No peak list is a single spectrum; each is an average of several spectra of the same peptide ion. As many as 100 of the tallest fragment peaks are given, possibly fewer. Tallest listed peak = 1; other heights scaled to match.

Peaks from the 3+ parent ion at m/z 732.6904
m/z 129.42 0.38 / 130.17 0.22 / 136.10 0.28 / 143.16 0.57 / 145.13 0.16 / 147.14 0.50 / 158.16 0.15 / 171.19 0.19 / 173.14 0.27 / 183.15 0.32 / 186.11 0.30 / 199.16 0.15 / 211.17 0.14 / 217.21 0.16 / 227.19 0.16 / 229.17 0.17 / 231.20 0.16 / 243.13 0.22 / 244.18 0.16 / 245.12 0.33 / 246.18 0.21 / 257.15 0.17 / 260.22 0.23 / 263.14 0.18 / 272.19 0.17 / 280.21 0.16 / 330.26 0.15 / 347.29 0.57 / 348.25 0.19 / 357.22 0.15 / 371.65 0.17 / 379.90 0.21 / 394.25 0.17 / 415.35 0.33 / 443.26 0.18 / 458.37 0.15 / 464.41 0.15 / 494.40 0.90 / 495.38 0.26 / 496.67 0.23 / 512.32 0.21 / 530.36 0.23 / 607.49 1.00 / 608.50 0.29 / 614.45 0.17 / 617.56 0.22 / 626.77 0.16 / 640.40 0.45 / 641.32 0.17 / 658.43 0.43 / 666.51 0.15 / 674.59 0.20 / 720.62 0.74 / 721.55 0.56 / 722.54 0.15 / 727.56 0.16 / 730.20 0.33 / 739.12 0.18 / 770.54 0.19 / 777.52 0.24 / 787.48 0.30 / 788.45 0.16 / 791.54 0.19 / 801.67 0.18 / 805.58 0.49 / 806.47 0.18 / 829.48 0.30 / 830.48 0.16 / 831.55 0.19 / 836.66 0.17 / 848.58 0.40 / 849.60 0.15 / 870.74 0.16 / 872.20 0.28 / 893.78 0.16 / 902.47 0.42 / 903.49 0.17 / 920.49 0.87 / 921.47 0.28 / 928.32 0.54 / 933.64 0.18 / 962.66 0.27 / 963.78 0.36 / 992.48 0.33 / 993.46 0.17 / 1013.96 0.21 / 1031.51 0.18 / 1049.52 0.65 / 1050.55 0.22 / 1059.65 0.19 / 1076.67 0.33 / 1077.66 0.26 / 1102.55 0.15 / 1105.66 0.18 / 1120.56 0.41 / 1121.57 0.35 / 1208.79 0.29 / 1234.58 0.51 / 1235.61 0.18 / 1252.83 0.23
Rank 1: EERDQFDEANNQIIFSLK
Confidence: firm, 99%
Next best: -
Chemical formula: C95H146N26O34
Intensity explained: 49%
Order not shown by the fragments: E1-R3
Ion assignments: y1-NH3+ or b2++ (130.17) | y1+ (147.14) | a2+ (231.20) | y2+ (260.22) | y3+ (347.29) | b3+ (415.35) | y4+ (494.40) | y4+ isotope (495.38) | b4-H2O+ (512.32) | b4+ (530.36) | y5+ (607.49) | y5+ isotope (608.50) | b5-H2O+ (640.40) | b5+ (658.43) | y6+ (720.62) | b12++ (739.12) | b6-H2O+ (787.48) | b6+ (805.58) | b6+ isotope (806.47) | y7-NH3+ (831.55) | y7+ (848.58) | y7+ isotope (849.60) | b7-H2O+ (902.47) | b7+ (920.49) | b7+ isotope (921.47) | y8+ (962.66) | b8-H2O+ (1031.51) | b8+ (1049.52) | b8+ isotope (1050.55) | y9+ (1076.67) | y9+ isotope (1077.66) | b9-H2O+ (1102.55) | b9+ (1120.56) | b9+ isotope (1121.57) | b10+ (1234.58) | b10+ isotope (1235.61)

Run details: Organism: Zea mays. Method used for fragmentation: HCD. Fragments were measured at unit resolution, so match them within 0.5 m/z.